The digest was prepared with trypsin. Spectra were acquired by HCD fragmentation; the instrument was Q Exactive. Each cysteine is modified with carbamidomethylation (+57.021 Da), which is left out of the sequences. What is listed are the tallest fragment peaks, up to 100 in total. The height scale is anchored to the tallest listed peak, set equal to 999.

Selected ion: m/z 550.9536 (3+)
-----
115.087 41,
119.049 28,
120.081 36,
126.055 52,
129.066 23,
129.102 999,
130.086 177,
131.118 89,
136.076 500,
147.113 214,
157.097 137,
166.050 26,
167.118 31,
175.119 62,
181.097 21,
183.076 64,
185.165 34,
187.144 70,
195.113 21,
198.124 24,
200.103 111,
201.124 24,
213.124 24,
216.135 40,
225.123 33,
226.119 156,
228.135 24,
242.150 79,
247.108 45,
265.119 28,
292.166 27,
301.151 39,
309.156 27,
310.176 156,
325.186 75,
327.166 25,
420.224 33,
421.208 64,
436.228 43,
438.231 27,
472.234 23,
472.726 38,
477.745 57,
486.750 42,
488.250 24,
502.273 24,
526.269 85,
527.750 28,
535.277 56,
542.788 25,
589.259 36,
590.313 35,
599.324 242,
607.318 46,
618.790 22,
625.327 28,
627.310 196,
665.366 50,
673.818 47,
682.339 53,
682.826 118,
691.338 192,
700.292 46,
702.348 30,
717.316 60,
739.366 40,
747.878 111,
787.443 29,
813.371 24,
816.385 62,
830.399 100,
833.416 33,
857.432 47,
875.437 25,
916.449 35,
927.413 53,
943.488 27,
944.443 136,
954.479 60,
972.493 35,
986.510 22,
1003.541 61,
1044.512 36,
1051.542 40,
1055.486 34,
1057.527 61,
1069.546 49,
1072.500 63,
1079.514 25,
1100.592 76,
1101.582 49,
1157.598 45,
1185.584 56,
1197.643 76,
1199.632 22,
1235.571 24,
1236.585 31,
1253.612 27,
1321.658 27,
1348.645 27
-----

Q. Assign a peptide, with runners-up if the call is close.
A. GVIQSERTDLNQYK, 99%

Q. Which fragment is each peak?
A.
129.102,a_2
130.086,y_1-NH3
136.076,imm Y
147.113,y_1
157.097,b_2
228.135,int LN
242.150,int IQ
292.166,y_2-H2O
310.176,y_2
420.224,y_3-H2O
421.208,y_3-NH3
438.231,y_3
607.318,b_11 2+
627.310,y_10 2+
665.366,y_5
682.339,y_11-H2O 2+
682.826,y_11-NH3 2+
691.338,y_11 2+
739.366,y_12-NH3 2+
747.878,y_12 2+
1236.585,y_10-NH3
1253.612,y_10

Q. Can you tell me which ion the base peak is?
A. The peak at m/z 129.102 belongs to a_2, i.e. the first 2 residues (GV), charge 1+, minus CO.

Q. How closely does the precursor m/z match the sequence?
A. Theoretical m/z = 550.9530, thus error = +1.0 ppm.

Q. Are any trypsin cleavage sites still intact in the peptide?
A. Count: 1. Location: after R7.

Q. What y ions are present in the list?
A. y1, y2, y3, y5, y10, y11 and y12.